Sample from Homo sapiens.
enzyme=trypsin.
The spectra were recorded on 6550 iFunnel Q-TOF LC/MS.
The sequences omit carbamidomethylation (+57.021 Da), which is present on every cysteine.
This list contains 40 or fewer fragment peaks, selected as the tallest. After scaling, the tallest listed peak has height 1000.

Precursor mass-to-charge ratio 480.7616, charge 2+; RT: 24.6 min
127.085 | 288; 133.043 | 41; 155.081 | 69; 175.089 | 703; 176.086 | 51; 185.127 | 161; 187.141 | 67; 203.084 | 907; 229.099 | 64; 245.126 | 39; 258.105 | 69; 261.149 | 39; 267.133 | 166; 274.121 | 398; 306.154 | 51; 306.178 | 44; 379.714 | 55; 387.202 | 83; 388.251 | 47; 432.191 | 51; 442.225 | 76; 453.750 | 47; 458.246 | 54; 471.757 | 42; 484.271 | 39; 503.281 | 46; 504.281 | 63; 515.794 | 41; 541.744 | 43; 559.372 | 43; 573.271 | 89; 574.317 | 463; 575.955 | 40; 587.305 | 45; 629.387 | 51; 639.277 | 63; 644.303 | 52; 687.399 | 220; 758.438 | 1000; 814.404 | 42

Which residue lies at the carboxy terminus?
The residue is lysine (K).

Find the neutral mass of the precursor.
959.509 Da, i.e. (m/z − 1.00728) × 2.

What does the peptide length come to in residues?
Peptide length = 10 residues.

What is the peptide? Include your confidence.
AMAIADALGK
Match confidence: secure, 99%

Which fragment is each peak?
a2: 175.089
int(AI): 185.127
b2: 203.084
int(ADA): 258.105
b3: 274.121
b4: 387.202
y4: 388.251
b5: 458.246
precursor-H2O 2+: 471.757
y5: 503.281
b6: 573.271
y6: 574.317
b7: 644.303
y7: 687.399
y8: 758.438
b9: 814.404

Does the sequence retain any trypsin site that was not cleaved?
No.